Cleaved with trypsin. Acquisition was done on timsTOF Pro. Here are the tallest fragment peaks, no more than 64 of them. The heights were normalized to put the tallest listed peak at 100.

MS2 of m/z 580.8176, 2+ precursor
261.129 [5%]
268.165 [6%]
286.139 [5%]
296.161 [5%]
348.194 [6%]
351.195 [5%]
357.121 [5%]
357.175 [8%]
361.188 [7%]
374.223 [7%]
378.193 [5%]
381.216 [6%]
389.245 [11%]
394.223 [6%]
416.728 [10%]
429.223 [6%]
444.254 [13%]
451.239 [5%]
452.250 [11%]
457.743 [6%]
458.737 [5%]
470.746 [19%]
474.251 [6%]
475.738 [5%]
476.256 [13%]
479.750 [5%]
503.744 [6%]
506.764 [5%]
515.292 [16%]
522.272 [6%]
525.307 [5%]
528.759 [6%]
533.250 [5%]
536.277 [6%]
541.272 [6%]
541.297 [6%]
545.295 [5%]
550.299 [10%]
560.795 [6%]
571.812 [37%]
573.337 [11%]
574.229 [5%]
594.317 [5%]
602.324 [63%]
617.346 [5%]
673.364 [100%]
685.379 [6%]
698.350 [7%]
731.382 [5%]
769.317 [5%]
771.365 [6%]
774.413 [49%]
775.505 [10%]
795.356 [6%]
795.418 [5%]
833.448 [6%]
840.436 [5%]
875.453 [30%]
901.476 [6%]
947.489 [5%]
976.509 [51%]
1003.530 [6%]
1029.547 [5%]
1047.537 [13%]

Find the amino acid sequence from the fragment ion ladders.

The precursor sits at m/z 580.8176 with charge 2+, so the neutral mass is 1159.621 Da.

y series read C-terminus first; origin at water plus a proton (19.018):
y? 444.254: +425.236 = a gap, left open
y? 515.292: +71.038 = A
y? 602.324: +87.032 = S
y? 673.364: +71.040 = A
y? 774.413: +101.049 = T
y? 875.453: +101.040 = T
y? 976.509: +101.056 = T
y? 1047.537: +71.028 = A
From the end of the y ladder to the whole peptide (MH+): 113.09 = L/I

So far the sequence reads LATTTASA[gap 425.236], with masses in place of the unread parts. Each L may be isoleucine.

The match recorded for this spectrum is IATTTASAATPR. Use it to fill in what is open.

Gap 425.236 -> ATPR (425.239)
Calculated mass 1159.620 Da; observed 1159.621 Da.

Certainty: confident, 99%
Fragment ions: 444.254 -> y4, 515.292 -> y5 +A, 602.324 -> y6 +S, 673.364 -> y7 +A, 774.413 -> y8 +T, 875.453 -> y9 +T, 976.509 -> y10 +T, 1047.537 -> y11 +A, 429.223 -> y9-H2O++, 479.750 -> y10-H2O++, 1029.547 -> y11-H2O, 268.165 -> b3-H2O, 541.297 -> b6-H2O, 571.812 -> p-H2O++